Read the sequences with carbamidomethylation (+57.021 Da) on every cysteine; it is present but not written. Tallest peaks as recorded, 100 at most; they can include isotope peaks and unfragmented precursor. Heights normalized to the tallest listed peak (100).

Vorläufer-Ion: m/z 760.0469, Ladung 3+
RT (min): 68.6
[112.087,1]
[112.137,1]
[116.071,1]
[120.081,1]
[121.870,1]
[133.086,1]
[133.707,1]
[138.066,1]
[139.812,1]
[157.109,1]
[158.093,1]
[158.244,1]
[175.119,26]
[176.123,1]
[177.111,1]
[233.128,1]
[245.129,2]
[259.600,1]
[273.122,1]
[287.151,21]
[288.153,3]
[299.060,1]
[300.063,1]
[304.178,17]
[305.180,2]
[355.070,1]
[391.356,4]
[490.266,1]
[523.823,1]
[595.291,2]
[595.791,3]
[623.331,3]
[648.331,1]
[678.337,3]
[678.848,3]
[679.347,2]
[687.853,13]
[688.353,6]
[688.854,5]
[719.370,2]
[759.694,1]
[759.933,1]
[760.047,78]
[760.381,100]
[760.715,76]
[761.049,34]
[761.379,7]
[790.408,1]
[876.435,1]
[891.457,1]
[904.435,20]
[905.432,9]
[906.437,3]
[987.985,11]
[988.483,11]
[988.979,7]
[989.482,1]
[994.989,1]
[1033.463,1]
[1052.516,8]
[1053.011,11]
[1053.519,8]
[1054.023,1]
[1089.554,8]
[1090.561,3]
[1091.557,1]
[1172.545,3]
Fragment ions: 175.119: y1 | 490.266: y4 | 648.331: y6 | 719.370: y7 | 790.408: y8 | 891.457: y9 | 1089.554: y11 | 623.331: y12^2+ | 687.853: y13^2+ | 987.985: y18^2+ | 304.178: b2 | 678.337: b5 | 904.435: b7 | 595.291: b9^2+ | 994.989: b18^2+ | 1052.516: b19^2+ | 157.109: y1-H2O | 158.093: y1-NH3 | 273.122: y2-NH3 | 678.848: y13-H2O^2+ | 287.151: b2-NH3 | 1172.545: b9-NH3 | 876.435: a7 | 760.047: precursor^3+ | 112.087: imm. R-NH3 | 120.081: imm. F | 176.123: y1 isotope | 288.153: b2-NH3 isotope | 305.180: b2 isotope | 679.347: y13-H2O^2+ isotope | 688.353: y13^2+ isotope | 688.854: y13^2+ 2nd isotope | 760.381: precursor^3+ isotope | 760.715: precursor^3+ 2nd isotope | 761.049: precursor^3+ 3rd isotope | 905.432: b7 isotope | 906.437: b7 2nd isotope | 988.483: y18^2+ isotope | 988.979: y18^2+ 2nd isotope | 989.482: y18^2+ 3rd isotope | 1053.011: b19^2+ isotope | 1053.519: b19^2+ 2nd isotope | 1054.023: b19^2+ 3rd isotope | 1090.561: y11 isotope | 1091.557: y11 2nd isotope
Peptide call: FRPYNPEERPTTAAGTSLDR
Assignment confidence: 99%
Close rivals: -
Precursor error: +2.2 ppm; Bond coverage: 12 of 19; Protein: Glypican-6 (GPC6, Q9Y625); Organism: Homo sapiens; Observed mass: 2277.119 Da; Stretches of unproven order: F1-R2, P3-N5, P6-E7, P10-T11, G15-T16, S17-L18

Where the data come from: The sample was taken from Homo sapiens. The protease here was trypsin. The spectra were recorded with HCD fragmentation.